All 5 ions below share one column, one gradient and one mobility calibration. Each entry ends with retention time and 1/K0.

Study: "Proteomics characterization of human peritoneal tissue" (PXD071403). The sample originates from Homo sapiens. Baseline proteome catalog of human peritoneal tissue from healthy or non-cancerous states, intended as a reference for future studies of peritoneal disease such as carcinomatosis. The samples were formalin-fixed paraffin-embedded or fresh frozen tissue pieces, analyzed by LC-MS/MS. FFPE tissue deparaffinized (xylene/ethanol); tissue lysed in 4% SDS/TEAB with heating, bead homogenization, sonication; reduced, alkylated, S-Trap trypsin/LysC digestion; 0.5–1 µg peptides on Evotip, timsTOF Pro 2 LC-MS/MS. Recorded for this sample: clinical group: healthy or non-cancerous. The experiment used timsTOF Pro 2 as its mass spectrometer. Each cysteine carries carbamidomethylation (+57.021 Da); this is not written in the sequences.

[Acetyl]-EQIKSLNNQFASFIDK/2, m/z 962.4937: 70.3 min, 1/K0 1.136
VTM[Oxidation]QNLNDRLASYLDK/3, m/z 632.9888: 52.0 min, 1/K0 0.880
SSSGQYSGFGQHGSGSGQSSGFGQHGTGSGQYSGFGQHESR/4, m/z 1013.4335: 28.7 min, 1/K0 1.117
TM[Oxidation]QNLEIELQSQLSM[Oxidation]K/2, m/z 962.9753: 61.6 min, 1/K0 1.139
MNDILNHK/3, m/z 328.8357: 15.9 min, 1/K0 0.678